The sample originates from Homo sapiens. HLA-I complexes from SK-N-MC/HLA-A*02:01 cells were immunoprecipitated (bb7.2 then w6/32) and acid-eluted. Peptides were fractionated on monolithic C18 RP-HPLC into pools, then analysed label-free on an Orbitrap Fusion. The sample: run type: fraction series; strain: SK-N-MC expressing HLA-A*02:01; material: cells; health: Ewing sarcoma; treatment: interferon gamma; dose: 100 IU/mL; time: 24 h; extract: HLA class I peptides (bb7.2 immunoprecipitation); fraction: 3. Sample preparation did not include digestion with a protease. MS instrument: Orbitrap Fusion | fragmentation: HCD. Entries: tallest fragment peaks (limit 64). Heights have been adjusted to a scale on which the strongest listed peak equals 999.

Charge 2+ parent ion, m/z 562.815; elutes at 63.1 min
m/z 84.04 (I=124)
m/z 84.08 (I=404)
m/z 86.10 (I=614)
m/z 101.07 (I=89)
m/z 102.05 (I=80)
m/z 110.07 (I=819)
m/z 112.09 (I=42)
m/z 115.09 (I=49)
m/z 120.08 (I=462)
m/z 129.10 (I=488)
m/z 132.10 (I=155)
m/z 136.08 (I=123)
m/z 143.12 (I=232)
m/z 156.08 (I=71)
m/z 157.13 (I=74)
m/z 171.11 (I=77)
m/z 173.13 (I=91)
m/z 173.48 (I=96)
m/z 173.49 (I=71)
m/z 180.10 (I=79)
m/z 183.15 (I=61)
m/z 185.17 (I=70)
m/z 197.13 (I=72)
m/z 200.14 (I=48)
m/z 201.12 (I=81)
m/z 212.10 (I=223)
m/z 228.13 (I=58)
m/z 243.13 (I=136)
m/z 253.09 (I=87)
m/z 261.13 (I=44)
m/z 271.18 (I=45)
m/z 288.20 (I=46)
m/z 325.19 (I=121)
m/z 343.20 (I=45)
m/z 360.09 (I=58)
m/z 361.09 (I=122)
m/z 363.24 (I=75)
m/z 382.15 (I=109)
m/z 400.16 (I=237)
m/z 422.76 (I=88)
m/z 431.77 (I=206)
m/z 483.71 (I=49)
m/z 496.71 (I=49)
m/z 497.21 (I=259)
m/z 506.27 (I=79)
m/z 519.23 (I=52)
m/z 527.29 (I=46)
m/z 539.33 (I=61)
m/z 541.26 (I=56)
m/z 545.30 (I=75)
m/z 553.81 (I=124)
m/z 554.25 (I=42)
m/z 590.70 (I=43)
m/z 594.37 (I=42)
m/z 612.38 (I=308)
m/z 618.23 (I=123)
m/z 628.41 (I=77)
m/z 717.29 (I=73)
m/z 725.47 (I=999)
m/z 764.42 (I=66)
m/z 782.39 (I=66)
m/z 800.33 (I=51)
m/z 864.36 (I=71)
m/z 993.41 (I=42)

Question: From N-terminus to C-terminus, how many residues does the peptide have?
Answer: The peptide is 9 residues long.

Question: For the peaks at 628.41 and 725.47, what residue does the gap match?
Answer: The observed gap, 97.06, agrees with the residue mass of proline (P), 97.05.

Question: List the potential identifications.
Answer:
#1 FDHPNIIRL (almost certain)

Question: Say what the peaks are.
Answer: y1 = 132.10 | y2 = 288.20 | y5 = 628.41 | y6 = 725.47 | y6^2+ = 363.24 | y7^2+ = 431.77 | b3 = 400.16 | y2-NH3 = 271.18 | b3-H2O = 382.15 | prec-H2O^2+ = 553.81 | int NI-CO = 200.14 | int PN = 212.10 | int NI = 228.13 | int DH = 253.09 | int PNI = 325.19 | int PNIIR = 594.37 | imm(L/I) = 86.10 | imm(H) = 110.07 | imm(R-NH3) = 112.09 | imm(F) = 120.08

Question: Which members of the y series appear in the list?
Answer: y1, y2, y5, y6 and y7.

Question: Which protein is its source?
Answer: Ephrin type-A receptor 6 (EPHA6, Q9UF33), residues 687 to 695 (not unique: other genes encoding it, 4).

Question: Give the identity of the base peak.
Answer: The signal at m/z 725.47 is annotated y6: the last 6 residues (PNIIRL), charge 1+.

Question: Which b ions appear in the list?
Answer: b3.